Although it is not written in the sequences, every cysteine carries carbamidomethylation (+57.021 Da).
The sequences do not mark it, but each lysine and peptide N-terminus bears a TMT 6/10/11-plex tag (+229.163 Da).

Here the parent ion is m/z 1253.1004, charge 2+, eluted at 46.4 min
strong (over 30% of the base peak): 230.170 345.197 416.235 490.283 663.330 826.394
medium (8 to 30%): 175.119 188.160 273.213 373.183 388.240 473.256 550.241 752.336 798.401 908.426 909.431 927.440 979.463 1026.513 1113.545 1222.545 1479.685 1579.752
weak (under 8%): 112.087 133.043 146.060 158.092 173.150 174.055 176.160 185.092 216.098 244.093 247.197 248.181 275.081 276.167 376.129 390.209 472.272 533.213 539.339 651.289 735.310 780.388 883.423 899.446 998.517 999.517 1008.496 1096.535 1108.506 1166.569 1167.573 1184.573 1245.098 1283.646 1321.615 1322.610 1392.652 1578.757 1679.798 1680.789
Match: DAGW[+3.9949]YTVSAVNEAGVTTCNTR
Posterior probability: 90%
Theoretical neutral mass: 2504.1805 Da
Error: +2.3 ppm
Explained intensity: 77%
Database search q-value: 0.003
Measured neutral mass: 2504.186 Da
Stretches of unproven order: G14-V15
Peak identities:
| m/z | ion |
|---|---|
| 112.087 | imm(R-NH3) |
| 133.043 | imm(C(cam)) |
| 158.092 | y1-NH3 |
| 175.119 | y1 |
| 216.098 | int. NT |
| 230.170 | cleaved tag |
| 244.093 | int. NE |
| 275.081 | int. CN |
| 276.167 | y2 |
| 345.197 | b1 |
| 373.183 | y3-NH3 |
| 376.129 | int. TCN |
| 388.240 | a2 |
| 390.209 | y3 |
| 416.235 | b2 |
| 473.256 | b3 |
| 533.213 | y4-NH3 |
| 550.241 | y4 |
| 651.289 | y5 |
| 663.330 | b4 |
| 735.310 | y6-NH3 |
| 752.336 | y6 |
| 798.401 | a5 |
| 826.394 | b5 |
| 899.446 | a6 |
| 908.426 | y8 |
| 909.431 | b6-H2O |
| 927.440 | b6 |
| 979.463 | y9 |
| 998.517 | a7 |
| 1008.496 | b7-H2O |
| 1026.513 | b7 |
| 1108.506 | y10 |
| 1113.545 | b8 |
| 1166.569 | b9-H2O |
| 1184.573 | b9 |
| 1222.545 | y11 |
| 1283.646 | b10 |
| 1321.615 | y12 |
| 1322.610 | y12+i |
| 1392.652 | y13 |
| 1479.685 | y14 |
| 1578.757 | y15 |
| 1579.752 | b13-H2O |
| 1679.798 | y16 |

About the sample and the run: Material from Mus musculus was analysed. The digestion used trypsin. MS2 spectra: HCD, acquired on Q Exactive.